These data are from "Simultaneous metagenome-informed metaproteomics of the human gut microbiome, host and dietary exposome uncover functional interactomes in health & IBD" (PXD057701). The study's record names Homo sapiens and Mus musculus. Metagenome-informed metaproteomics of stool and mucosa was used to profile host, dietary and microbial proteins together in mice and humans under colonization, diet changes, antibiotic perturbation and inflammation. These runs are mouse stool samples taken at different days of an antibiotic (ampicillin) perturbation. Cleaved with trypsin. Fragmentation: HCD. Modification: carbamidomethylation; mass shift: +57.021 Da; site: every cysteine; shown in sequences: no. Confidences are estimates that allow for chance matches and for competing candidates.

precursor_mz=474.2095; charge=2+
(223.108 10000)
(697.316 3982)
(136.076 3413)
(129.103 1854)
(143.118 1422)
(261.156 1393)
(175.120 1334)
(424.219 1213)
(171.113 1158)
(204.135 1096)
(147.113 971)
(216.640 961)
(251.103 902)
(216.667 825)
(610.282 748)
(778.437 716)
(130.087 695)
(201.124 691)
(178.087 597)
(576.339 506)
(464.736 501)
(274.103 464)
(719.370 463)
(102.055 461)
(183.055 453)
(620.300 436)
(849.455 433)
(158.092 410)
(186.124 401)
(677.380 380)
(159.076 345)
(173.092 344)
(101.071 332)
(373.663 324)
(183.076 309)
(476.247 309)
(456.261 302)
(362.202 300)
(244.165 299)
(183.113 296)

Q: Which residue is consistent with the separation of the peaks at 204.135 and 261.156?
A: The gap equals 57.021 and corresponds to glycine (G), which has a residue mass of 57.021.

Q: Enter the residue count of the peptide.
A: Its length is 9 residues.

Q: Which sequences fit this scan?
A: SYSGEYGGK
Conf.: 99%
Not ruled out: none found

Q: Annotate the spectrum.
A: {"147.113": "y1", "204.135": "y2", "261.156": "y3", "424.219": "y4", "610.282": "y6", "697.316": "y7", "251.103": "b2", "129.103": "y1-H2O", "130.087": "y1-NH3", "186.124": "y2-H2O", "223.108": "a2", "274.103": "int SGE", "102.055": "immonium E", "136.076": "immonium Y"}

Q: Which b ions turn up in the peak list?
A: b2.

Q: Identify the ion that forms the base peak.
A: What appears at m/z 223.108 is a2, namely the first 2 residues (SY), charge 1+, minus CO.

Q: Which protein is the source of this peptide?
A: Zymogen granule membrane protein 16 (Zg16, Q8K0C5, Mus musculus), residues 25 to 33.

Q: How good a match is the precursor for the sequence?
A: The m/z calculates to 474.2089, so the error is +1.3 ppm.